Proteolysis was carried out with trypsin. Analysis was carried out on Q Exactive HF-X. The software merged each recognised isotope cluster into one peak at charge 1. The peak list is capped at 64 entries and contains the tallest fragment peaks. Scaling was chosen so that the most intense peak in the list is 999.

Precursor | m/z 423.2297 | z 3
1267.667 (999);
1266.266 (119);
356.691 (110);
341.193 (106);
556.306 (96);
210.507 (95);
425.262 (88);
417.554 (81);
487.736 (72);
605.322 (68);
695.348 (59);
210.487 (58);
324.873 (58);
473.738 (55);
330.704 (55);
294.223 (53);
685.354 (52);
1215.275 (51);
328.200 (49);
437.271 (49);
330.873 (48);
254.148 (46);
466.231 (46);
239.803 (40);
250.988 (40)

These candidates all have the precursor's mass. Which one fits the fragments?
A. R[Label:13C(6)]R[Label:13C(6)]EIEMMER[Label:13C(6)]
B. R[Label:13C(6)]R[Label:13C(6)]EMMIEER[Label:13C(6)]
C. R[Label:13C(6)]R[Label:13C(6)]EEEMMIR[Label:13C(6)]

Candidate C: R[Label:13C(6)]R[Label:13C(6)]EEEMMIR[Label:13C(6)].

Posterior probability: 0.99
Fragment ions: 356.691 b5++, 556.306 y4, 425.262 y3, 417.554 prec-NH3+++, 487.736 b7++, 695.348 b5-NH3, 294.223 y2, 685.354 y5, 437.271 b3-NH3